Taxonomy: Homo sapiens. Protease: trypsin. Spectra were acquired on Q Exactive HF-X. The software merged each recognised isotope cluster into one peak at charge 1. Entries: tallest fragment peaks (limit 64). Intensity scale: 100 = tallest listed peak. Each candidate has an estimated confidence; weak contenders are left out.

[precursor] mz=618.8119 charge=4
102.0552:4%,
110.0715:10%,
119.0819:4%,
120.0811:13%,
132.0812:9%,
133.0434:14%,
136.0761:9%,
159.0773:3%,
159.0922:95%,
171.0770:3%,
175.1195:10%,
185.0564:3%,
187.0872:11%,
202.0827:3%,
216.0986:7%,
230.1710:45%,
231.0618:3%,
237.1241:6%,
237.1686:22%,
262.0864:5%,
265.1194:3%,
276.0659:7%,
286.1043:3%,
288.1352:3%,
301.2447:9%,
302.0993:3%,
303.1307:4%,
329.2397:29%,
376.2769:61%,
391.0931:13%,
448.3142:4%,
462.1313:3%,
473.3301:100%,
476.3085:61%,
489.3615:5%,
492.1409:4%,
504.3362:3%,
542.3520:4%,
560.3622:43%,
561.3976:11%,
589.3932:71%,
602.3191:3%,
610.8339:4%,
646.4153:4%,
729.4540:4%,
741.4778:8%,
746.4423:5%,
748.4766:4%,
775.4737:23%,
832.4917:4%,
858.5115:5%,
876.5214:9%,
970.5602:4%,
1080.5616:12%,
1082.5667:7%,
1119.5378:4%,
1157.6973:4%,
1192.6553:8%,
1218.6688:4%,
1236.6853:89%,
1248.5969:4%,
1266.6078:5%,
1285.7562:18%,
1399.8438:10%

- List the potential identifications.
  1) (tmt)-VFIWTC(cam)DDASSNTWSPK(tmt), probability 0.99

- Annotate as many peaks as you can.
  imm. F = 120.0811, imm. C(cam) = 133.0434, internal-AS = 159.0773, imm. W = 159.0922, internal-SN = 202.0827, internal-NT = 216.0986, cleaved tag = 230.1710, internal-DD = 231.0618, y2++ = 237.1686, internal-TC(cam) = 262.0864, internal-C(cam)D = 276.0659, internal-WT = 288.1352, a1+ = 301.2447, internal-DDA = 302.0993, internal-SNT = 303.1307, b1+ = 329.2397, y1+ = 376.2769, internal-C(cam)DD = 391.0931, a2+ = 448.3142, internal-C(cam)DDA = 462.1313, y2+ = 473.3301, b2+ = 476.3085, internal-TC(cam)DD = 492.1409, y3-H2O+ = 542.3520, y3+ = 560.3622, a3+ = 561.3976, b3+ = 589.3932, y4+ = 746.4423, b4+ = 775.4737, b5-H2O+ = 858.5115, b5+ = 876.5214, b8-H2O+ = 1248.5969, b8+ = 1266.6078

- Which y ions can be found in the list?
  y1, y2, y3 and y4.